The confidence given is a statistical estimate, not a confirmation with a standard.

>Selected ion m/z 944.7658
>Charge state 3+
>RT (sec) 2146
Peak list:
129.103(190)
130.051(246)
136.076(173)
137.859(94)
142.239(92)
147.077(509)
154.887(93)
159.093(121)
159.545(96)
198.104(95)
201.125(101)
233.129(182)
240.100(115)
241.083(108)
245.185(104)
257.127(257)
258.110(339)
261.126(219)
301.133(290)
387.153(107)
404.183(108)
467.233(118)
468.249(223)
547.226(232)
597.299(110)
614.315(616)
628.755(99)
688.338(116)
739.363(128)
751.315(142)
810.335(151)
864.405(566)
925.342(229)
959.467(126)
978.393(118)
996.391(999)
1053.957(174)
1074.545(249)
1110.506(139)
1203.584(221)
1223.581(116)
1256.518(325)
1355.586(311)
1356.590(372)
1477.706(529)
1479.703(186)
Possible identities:
1. YHSMAGYDAPYVPGWDTHGLPIEQQ, 0.90
Modified residues: none; Theoretical neutral mass: 2831.2650 Da; Precursor mass error: +3.7 ppm; Explained intensity: 68%; Bonds covered: 10 of 24; Order not fixed by the main ion series: Y1-H2, S3-Y7, P13-L20, P21-I22, E23-Q24
Fragment matches:
130.051  y1-NH3
136.076  imm(Y)
147.077  y1
159.093  imm(W)
233.129  int. PY-CO
257.127  y2-H2O
258.110  y2-NH3
261.126  int. PY
301.133  b2
387.153  y3-NH3
404.183  y3
468.249  int. PIEQ
547.226  b10^2
597.299  y5-NH3
614.315  y5
628.755  b11^2
739.363  y13^2
810.335  b7
925.342  b8
978.393  b9-H2O
996.391  b9
1256.518  b11
1355.586  b12
1356.590  b12 isotope
1477.706  y13

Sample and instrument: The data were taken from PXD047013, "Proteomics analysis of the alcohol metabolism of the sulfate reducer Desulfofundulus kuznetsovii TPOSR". The sample was sourced from Desulfofundulus sp. TPOSR. Recorded for this sample: strain: TPOSR (DSM 110707); genome: GCF_011393055.1; material: cells; treatment: lactate (20 mM) as electron donor; time: mid-exponential phase. The proteins had been digested by trypsin. The peptide ions were fragmented by HCD; the mass spectrometer was Orbitrap Exploris 480.